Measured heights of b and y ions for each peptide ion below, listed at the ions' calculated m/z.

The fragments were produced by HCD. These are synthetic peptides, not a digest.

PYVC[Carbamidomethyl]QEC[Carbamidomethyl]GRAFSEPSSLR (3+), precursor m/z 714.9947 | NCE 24
<peaks>
261.123 | 400 "b2"
360.192 | 200 "b3"
559.320 | 100 "y5"
683.830 | 200 "y12^2"
748.352 | 100 "y13^2"
812.381 | 200 "y14^2"
892.396 | 699 "y15^2"
941.930 | 999 "y16^2"
1023.462 | 300 "y17^2"
</peaks>

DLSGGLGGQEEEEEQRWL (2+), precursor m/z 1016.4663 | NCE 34
<peaks>
132.102 | 31 "y1"
229.118 | 562 "b2"
316.150 | 125 "b3"
318.181 | 125 "y2"
373.172 | 47 "b4"
430.193 | 796 "b5"
474.282 | 656 "y3"
543.277 | 172 "b6"
600.299 | 94 "b7"
602.341 | 999 "y4"
657.320 | 31 "b8"
731.383 | 656 "y5"
785.379 | 31 "b9"
860.426 | 624 "y6"
914.421 | 16 "b10"
989.469 | 578 "y7"
1118.511 | 578 "y8"
1247.554 | 500 "y9"
1375.612 | 94 "y10"
1432.634 | 156 "y11"
1489.655 | 219 "y12"
</peaks>

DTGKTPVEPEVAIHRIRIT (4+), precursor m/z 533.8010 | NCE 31
<peaks>
217.082 | 90 "b2"
300.653 | 70 "b6^2"
350.187 | 10 "b7^2"
402.198 | 20 "b4"
414.709 | 20 "b8^2"
435.598 | 529 "y11^3"
454.793 | 20 "y7^2"
490.312 | 70 "y8^2"
503.246 | 60 "b5"
539.846 | 160 "y9^2"
543.986 | 20 "y14^3"
577.669 | 20 "y15^3"
600.299 | 50 "b6"
604.367 | 140 "y10^2"
639.374 | 40 "y17^3"
652.893 | 999 "y11^2"
699.367 | 110 "b7"
717.415 | 140 "y12^2"
766.949 | 10 "y13^2"
815.475 | 80 "y14^2"
828.410 | 50 "b8"
865.999 | 30 "y15^2"
</peaks>